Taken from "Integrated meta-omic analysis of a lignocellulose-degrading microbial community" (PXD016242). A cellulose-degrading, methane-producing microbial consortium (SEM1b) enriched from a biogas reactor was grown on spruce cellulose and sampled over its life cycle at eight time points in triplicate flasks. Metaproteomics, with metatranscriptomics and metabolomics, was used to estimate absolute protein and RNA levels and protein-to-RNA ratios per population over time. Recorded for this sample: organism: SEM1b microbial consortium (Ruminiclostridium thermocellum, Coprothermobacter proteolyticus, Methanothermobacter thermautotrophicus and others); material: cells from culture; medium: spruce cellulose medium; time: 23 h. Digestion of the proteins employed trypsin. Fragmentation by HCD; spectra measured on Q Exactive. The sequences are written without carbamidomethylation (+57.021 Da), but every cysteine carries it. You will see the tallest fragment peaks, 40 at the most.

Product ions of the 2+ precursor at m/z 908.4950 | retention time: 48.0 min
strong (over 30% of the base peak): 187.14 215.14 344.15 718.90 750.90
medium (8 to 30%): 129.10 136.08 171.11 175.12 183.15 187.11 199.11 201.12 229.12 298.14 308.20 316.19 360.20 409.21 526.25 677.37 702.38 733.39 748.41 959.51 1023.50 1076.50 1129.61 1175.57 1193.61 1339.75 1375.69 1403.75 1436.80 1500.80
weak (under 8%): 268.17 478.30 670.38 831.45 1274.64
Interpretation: TITPPLGIQM(ox)AGFLGQR
Estimated confidence: 99%
Error: +2.3 ppm
Intensity explained: 65%
Cleavages seen: 9 of 16
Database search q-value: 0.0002
Source protein: Neutral ceramidase (COPRO5265_1503, B5Y681)
Position in protein: 10-26
Taxon: Coprothermobacter proteolyticus
Observed mass: 1814.975 Da
Residues the ladder does not order: T1-I2, P5-L6, G7-I8, Q9-M10, G12-L14, G15-Q16
Assignments: 175.12 [y_1]; 360.20 [y_3]; 677.37 [y_6]; 748.41 [y_7]; 1023.50 [y_9]; 1193.61 [y_11]; 1403.75 [y_13]; 702.38 [y_13++]; 1500.80 [y_14]; 750.90 [y_14++]; 215.14 [b_2]; 316.19 [b_3]; 831.45 [y_8-CH4SO]; 959.51 [y_9-CH4SO]; 1129.61 [y_11-CH4SO]; 1339.75 [y_13-CH4SO]; 670.38 [y_13-CH4SO++]; 1436.80 [y_14-CH4SO]; 718.90 [y_14-CH4SO++]; 187.14 [a_2]; 268.17 [internal PLG]; 308.20 [internal PPL]; 478.30 [internal PPLGI]